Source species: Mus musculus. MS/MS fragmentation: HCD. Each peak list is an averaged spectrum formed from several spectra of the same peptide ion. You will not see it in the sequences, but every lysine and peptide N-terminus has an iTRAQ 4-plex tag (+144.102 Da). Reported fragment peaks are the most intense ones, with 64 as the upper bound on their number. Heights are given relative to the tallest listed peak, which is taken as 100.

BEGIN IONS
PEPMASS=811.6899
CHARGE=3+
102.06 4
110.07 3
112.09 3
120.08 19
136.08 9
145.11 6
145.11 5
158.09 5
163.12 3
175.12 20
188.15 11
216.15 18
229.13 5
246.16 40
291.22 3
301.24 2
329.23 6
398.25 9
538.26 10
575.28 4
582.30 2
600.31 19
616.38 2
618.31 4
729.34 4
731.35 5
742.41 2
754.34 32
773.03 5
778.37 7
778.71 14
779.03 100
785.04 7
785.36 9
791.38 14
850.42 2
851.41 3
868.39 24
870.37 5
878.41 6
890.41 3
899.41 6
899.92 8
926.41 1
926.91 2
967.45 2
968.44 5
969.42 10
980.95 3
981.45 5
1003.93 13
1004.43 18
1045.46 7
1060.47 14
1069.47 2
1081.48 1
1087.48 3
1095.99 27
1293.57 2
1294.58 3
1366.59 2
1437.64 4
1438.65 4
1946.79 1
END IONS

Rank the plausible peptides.
AIS(+79.97)SDMFFGREVDSEYEAR
Confidence: fairly high
Alternative assignments: AISS(+79.97)DMFFGREVDSEYEAR, very low

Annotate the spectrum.
102.06 = Imm-E, 112.09 = Imm-R-NH3, 120.08 = Imm-F, 136.08 = Imm-Y, 145.11 = cleaved tag, 158.09 = y1-NH3, 175.12 = y1, 188.15 = a1, 216.15 = b1, 229.13 = y2-NH3, 246.16 = y2, 301.24 = a2, 329.23 = b2, 398.25 = b3-H3PO4, 538.26 = y4, 600.31 = b5-H3PO4, 729.34 = y12(2+), 731.35 = b6-H3PO4, 754.34 = y6, 779.03 = p-H3PO4(3+), 791.38 = b13-H3PO4(2+), 868.39 = y14(2+), 878.41 = b7-H3PO4, 899.41 = b15-H3PO4(2+), 899.92 = b15-H3PO4(2+) 13C, 968.44 = y8, 969.42 = y16(2+), 980.95 = b16-H3PO4(2+), 981.45 = b16-H3PO4(2+) 13C, 1003.93 = y17-H3PO4(2+), 1004.43 = y17-H3PO4(2+) 13C, 1045.46 = b17-H3PO4(2+), 1060.47 = y18-H3PO4(2+), 1293.57 = y11-NH3, 1294.58 = y11-NH3 13C

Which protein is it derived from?
ADP-ribosylation factor GTPase-activating protein 2 (Arfgap2, Q99K28), residues 429 to 447.

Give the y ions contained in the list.
y1, y2, y4, y6, y8, y12, y14 and y16.

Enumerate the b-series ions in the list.
b1 and b2.

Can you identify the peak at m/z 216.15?
m/z 216.15 is assigned as b1, that is, the first residue (A), charge 1+.